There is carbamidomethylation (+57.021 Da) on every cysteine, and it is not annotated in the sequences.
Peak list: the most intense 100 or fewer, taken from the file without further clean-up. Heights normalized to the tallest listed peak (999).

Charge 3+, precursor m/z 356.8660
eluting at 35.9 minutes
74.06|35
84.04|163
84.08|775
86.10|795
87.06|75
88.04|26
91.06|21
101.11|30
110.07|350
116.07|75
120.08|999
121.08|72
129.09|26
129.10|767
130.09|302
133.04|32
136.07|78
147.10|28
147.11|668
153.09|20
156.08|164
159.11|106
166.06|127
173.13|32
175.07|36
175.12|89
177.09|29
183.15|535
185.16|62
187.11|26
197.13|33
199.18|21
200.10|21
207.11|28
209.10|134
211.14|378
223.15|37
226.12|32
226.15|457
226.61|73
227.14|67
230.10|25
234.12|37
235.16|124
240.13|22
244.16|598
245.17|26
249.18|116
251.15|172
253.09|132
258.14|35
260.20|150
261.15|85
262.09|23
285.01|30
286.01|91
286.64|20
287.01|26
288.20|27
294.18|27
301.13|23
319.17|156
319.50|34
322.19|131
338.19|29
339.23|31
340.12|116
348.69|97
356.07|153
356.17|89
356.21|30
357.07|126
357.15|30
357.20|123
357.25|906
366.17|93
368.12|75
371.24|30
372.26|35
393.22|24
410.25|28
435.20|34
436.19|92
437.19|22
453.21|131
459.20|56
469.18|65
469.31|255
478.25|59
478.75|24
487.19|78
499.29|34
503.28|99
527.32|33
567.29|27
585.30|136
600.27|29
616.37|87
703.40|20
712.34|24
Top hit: LHDSFPKPK [firm, 99%]
Monoisotopic mass: 1067.5764 Da; Precursor mass error: -0.2 ppm; Bonds covered: 8 of 8; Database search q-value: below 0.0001; Organism: Mus musculus; Measured neutral mass: 1067.576 Da
Assigned peaks:
74.06,y1^2
84.08,imm. K-17
86.10,imm. L/I
88.04,imm. D
101.11,imm. K
110.07,imm. H
120.08,imm. F
121.08,imm. F+i
129.10,y1-18
130.09,y1-17
147.11,y1
223.15,a2
226.15,y2-18
227.14,y2-17
235.16,y4^2
244.16,y2
245.17,y2+i
251.15,b2
253.09,HD internal
319.17,y8^3
319.50,y8^3+i
340.12,HDS internal
366.17,b3
372.26,y3
435.20,b4-18
453.21,b4
469.31,y4
478.25,y8^2
478.75,y8^2+i
487.19,HDSF internal
600.27,b5
703.40,y6

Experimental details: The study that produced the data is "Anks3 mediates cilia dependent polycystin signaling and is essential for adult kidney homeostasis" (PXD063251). The analysed material came from Mus musculus. Conditions of this sample: strain: Pkd1 flox/flox; Pax8rtTA; TetOCre; material: primary kidney cell culture; extract: anti-Anks3 immunoprecipitate, 75 kDa gel band. Protein cleavage by trypsin. Mass spectrometer used: Q Exactive Plus.